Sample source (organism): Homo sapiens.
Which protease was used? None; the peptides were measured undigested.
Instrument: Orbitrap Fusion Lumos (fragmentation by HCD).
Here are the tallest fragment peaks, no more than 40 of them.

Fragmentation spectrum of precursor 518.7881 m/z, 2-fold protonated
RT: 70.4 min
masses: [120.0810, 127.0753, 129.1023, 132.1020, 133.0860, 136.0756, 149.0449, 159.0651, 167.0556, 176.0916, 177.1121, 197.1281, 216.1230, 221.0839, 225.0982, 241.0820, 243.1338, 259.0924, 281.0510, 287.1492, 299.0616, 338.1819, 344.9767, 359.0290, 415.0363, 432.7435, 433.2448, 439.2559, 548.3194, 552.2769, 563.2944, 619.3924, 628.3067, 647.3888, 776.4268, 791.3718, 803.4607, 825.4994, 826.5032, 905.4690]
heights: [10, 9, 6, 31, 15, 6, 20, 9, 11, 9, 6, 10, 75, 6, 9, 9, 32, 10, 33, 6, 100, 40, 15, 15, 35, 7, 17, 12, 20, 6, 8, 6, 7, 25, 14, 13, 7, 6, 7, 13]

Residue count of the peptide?
9 amino acid residues.

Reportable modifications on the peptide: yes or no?
No, none.

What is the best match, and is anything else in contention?
SHLPLVEEL
Probability: 99%

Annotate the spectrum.
y1 132.1020 | b2 225.0982 | y2-18 243.1338 | b3 338.1819 | internal PLVE 439.2559 | b5 548.3194 | a6 619.3924 | b6 647.3888 | b7 776.4268 | b8 905.4690

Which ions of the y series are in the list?
y1.